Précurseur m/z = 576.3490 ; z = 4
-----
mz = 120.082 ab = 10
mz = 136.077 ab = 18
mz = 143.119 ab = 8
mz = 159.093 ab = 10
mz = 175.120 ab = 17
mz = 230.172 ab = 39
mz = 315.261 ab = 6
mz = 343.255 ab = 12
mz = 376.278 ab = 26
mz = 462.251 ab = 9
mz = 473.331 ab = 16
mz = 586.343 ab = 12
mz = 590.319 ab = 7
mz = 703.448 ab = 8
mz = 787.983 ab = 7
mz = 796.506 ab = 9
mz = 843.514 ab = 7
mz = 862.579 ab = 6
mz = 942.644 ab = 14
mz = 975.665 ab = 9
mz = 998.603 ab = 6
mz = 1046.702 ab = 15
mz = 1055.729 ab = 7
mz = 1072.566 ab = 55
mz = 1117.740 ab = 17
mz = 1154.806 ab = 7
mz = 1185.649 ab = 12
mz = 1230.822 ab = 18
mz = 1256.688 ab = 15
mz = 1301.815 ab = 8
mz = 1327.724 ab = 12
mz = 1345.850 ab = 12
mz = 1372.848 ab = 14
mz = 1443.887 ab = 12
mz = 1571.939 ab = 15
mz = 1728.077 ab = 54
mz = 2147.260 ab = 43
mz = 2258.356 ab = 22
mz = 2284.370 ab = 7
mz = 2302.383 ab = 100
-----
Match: [TMT6plex]-RPFTPEDLAAIEK[TMT6plex]K[TMT6plex]
Conf.: 0.99
Could also be: none in contention
Modified residues: a TMT 6/10/11-plex tag on the N-terminus, a TMT 6/10/11-plex tag on K13 and a TMT 6/10/11-plex tag on K14
Chemical formula: C97[13C]12H179N22[15N]3O28
Monoisotopic mass: 2301.3665 Da
Precursor error: +0.2 ppm
Explained intensity: 52%
Source protein: Threonine--tRNA ligase (thrS, Q0KBZ3)
Residues: 110-123
Taxon: Cupriavidus necator
Matched peaks:
376.278,y(1)
862.579,y(3)
975.665,y(4)
1046.702,y(5)
1117.740,y(6)
1230.822,y(7)
1345.850,y(8)
1571.939,y(10)
1072.566,b(7)
1185.649,b(8)
1256.688,b(9)
1327.724,b(10)
2302.383,parent
120.082,imm. F
230.172,tag ion

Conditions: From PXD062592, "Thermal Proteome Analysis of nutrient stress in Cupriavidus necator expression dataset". Source species: Cupriavidus necator H16. Conditions of this sample: strain: H16; material: cells. Protein cleavage by trypsin. The instrument was Q Exactive. Fragment m/z values are singly charged equivalents where a charge could be assigned, and as recorded otherwise.